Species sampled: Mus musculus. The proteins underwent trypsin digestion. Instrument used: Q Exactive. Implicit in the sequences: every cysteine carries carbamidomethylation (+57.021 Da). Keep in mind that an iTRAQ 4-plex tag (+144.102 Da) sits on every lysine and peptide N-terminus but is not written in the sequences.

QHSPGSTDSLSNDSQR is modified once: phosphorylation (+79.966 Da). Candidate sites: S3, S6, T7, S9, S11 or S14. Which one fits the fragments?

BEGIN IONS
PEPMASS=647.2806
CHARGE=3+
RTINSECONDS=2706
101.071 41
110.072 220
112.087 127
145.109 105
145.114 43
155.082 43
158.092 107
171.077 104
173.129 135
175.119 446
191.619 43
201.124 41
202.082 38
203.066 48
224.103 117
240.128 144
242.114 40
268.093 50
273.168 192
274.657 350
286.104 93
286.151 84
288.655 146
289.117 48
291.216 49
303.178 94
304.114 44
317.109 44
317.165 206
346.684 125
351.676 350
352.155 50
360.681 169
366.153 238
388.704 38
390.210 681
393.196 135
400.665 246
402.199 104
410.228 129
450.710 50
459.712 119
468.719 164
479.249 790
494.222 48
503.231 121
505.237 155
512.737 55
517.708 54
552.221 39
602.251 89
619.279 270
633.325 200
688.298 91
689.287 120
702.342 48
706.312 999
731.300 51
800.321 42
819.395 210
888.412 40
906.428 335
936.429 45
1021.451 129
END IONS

The location is S3: QHS[Phospho]PGSTDSLSNDSQR. Ion(s) b(3)++ at 289.117, b(5)++ at 366.153 and b(5) at 731.300: match for S3, no match for S6. The fragment evidence, b(3)++ at 289.117, b(5)++ at 366.153 and b(5) at 731.300, agrees with S3 but not with T7. Localization to S3 is in line with b(5)++ at 366.153, y(8) at 906.428 and y(9) at 1021.451; localization to S9 is not.

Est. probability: 0.99
Assigned peaks: 101.071 = imm(Q), 110.072 = imm(H), 112.087 = imm(R-NH3), 145.109 = intact tag, 155.082 = int(PG), 158.092 = y(1)-NH3, 173.129 = int(SL-CO), 175.119 = y(1), 201.124 = int(SL), 202.082 = int(SN), 203.066 = int(DS), 224.103 = int(PGS-H2O), 240.128 = b(3)-H3PO4++, 242.114 = int(PGS), 273.168 = b(1), 286.104 = int(STD-H2O), 286.151 = y(2)-NH3, 288.655 = b(4)-H3PO4++, 289.117 = b(3)++, 303.178 = y(2), 304.114 = int(STD), 317.109 = int(SND), 317.165 = b(5)-H3PO4++, 360.681 = b(6)-H3PO4++, 366.153 = b(5)++, 390.210 = y(3), 400.665 = b(6)-H2O++, 402.199 = int(SLSN), 410.228 = b(2), 468.719 = b(8)-H3PO4++, 479.249 = b(3)-H3PO4, 505.237 = y(4), 517.708 = b(8)++, 552.221 = b(9)-H2O++, 602.251 = y(5)-NH3, 619.279 = y(5), 633.325 = b(5)-H3PO4, 688.298 = y(6)-H2O, 689.287 = y(6)-NH3, 706.312 = y(6), 731.300 = b(5), 800.321 = b(6)-H2O, 819.395 = y(7), 888.412 = y(8)-H2O, 906.428 = y(8), 936.429 = b(8)-H3PO4, 1021.451 = y(9)